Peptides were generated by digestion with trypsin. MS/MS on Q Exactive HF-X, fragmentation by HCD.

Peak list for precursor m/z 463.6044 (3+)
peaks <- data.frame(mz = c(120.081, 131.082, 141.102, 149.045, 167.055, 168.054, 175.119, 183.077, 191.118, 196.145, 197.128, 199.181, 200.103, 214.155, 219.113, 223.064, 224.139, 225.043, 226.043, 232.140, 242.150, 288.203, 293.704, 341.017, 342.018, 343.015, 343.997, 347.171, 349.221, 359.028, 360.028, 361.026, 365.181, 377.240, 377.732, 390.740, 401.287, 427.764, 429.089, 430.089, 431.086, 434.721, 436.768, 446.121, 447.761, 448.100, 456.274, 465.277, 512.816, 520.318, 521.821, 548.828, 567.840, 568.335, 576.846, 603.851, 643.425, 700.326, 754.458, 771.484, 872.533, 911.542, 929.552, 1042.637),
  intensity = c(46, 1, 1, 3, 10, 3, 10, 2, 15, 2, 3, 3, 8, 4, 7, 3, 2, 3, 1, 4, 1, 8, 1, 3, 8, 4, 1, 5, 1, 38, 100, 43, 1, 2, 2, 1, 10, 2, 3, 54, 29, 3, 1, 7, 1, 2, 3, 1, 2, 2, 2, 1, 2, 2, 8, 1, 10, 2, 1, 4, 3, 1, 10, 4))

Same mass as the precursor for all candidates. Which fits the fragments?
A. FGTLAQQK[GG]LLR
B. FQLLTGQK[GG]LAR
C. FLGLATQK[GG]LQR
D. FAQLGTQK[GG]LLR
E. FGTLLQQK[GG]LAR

Candidate D: FAQLGTQK[GG]LLR. In terms of matched b and y ions, the counts are 5 for A, 1 for B, 1 for C, 13 for D and 1 for E.

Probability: 0.99
Assignments: {"120.081": "imm(F)", "175.119": "y1", "191.118": "a2", "219.113": "b2", "288.203": "y2", "347.171": "b3", "377.732": "y5-NH3++", "401.287": "y3", "427.764": "y6-H2O++", "436.768": "y6++", "456.274": "y7-H2O++", "465.277": "y7++", "512.816": "y8-H2O++", "521.821": "y8++", "576.846": "y9-H2O++", "643.425": "y4", "754.458": "y5-NH3", "771.484": "y5", "872.533": "y6", "911.542": "y7-H2O", "929.552": "y7", "1042.637": "y8"}